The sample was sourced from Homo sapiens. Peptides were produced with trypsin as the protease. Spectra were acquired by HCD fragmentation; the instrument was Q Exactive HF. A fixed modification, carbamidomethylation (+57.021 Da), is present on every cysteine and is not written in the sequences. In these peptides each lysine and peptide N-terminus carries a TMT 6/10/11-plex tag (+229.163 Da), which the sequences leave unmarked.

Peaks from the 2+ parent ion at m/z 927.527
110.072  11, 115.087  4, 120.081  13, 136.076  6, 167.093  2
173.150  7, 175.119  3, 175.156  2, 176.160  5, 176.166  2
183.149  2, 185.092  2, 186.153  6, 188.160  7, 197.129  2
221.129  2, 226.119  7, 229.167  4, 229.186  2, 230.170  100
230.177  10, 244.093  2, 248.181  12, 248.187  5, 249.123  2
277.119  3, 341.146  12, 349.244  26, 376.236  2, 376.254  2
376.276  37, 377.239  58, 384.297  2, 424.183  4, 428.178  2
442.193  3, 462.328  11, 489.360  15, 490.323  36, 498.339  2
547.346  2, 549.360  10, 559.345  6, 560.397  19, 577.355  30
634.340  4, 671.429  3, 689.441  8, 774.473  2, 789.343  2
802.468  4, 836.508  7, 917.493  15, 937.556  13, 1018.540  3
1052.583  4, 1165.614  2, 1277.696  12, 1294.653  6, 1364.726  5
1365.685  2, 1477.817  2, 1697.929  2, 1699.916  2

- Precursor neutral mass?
  1853.039 Da; that is (m/z − 1.00728) times 2.

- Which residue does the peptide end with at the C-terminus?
  K (lysine).

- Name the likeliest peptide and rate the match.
  1. FLSPQDTFEALK - firm, 99%

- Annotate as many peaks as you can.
  376.276 -> y1, 489.360 -> y2, 560.397 -> y3, 689.441 -> y4, 836.508 -> y5, 937.556 -> y6, 1052.583 -> y7, 1277.696 -> y9, 1364.726 -> y10, 1477.817 -> y11, 377.239 -> b1, 490.323 -> b2, 577.355 -> b3, 802.468 -> b5, 917.493 -> b6, 1018.540 -> b7, 1165.614 -> b8, 1294.653 -> b9, 1365.685 -> b10, 671.429 -> y4-H2O, 559.345 -> b3-H2O, 349.244 -> a1, 462.328 -> a2, 549.360 -> a3, 774.473 -> a5, 185.092 -> internal SP, 221.129 -> internal TF-CO, 226.119 -> internal PQ, 244.093 -> internal QD, 249.123 -> internal TF, 277.119 -> internal FE, 341.146 -> internal PQD, 428.178 -> internal SPQD, 442.193 -> internal PQDT, 120.081 -> imm(F), 230.170 -> cleaved tag

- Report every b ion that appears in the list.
  b1, b2, b3, b5, b6, b7, b8, b9 and b10.